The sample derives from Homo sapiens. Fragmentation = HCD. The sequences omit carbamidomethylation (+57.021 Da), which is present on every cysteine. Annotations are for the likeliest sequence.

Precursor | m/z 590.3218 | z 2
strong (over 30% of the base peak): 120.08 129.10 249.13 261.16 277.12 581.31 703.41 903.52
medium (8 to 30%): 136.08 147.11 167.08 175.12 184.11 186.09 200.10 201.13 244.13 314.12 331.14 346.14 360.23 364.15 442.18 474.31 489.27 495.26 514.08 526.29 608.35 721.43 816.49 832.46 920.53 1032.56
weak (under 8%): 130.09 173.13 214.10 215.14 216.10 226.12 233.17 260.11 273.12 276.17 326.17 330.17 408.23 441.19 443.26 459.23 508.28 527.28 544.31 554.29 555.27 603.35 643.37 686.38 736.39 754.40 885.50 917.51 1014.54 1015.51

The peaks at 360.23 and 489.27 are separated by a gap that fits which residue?
It works out to 129.04, which fits glutamate (E) (residue mass 129.04).

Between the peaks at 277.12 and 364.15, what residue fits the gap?
The gap amounts to 87.03; the matching residue is serine (S) at residue mass 87.03.

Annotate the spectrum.
120.08  immonium F
129.10  y1-H2O
130.09  y1-NH3
147.11  y1
173.13  SL-CO internal
201.13  SL internal
215.14  LT internal
244.13  y2-NH3
249.13  a2
261.16  y2
277.12  b2
330.17  Q[+0.9840]SL internal
346.14  b3-H2O
360.23  y3
364.15  b3
443.26  y8-H2O++
459.23  b4-H2O
489.27  y4
581.31  precursor-H2O++
686.38  y6-NH3
703.41  y6
816.49  y7
885.50  y8-H2O
903.52  y8
1015.51  b9-H2O
1032.56  y9

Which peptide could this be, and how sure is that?
FQ[+0.9840]SLLTEVNK (prob. 99%)

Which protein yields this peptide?
Serpin B9 (SERPINB9, P50453), residues 70 to 79; the same sequence is also encoded elsewhere (other genes: 1).

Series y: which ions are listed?
y1, y2, y3, y4, y6, y7, y8 and y9.